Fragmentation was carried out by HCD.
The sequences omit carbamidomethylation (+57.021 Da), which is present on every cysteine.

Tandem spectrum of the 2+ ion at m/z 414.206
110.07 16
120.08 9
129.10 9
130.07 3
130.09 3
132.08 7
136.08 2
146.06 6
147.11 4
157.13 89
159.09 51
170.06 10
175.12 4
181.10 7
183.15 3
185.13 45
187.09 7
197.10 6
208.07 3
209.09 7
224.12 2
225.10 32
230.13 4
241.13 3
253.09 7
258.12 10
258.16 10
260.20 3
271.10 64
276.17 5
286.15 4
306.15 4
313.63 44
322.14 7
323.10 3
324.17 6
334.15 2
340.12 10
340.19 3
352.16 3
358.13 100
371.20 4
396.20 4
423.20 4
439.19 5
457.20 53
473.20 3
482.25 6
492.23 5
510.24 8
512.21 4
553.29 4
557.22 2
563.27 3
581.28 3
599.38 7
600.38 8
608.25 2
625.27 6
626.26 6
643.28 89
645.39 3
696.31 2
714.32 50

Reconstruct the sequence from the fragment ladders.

The neutral mass is 826.397 Da for the 2+ precursor at m/z 414.206.

The y ions, taken from the C-terminus, build up from water plus a proton (19.018):
y2 271.10: +252.08 = a gap, perhaps D + H
y3 358.13: +87.03 = S
y4 457.20: +99.07 = V
y5 643.28: +186.08 = W
y6 714.32: +71.04 = A
Remaining mass between the last y ion and MH+: 113.08 = L/I

b ladder from the N-terminus, baseline proton = 1.007:
b2 185.13: +184.12 = a gap, perhaps A + L/I
b3 371.20: +186.07 = W

These singly charged ions give only part of the sequence: LAWVS[gap 252.08]. I and L are not distinguished.

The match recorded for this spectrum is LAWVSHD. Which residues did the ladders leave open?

HD accounts for the 252.08 gap (calc. 252.086).
The peptide's calculated mass is 826.397 Da.

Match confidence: confident, 98%
Peak annotations: 110.07 Imm-H, 157.13 a2, 159.09 Imm-W, 185.13 b2, 197.10 internal-SH-CO, 225.10 internal-SH, 230.13 internal-AW-CO, 253.09 y2-H2O, 258.12 internal-AW, 258.16 internal-WV-CO, 271.10 y2, 286.15 internal-WV, 306.15 internal-VSH-H2O, 322.14 y5++, 324.17 internal-VSH, 340.12 y3-H2O, 358.13 y3, 371.20 b3, 439.19 y4-H2O, 457.20 y4, 510.24 internal-WVSH, 625.27 y5-H2O, 643.28 y5, 696.31 y6-H2O, 714.32 y6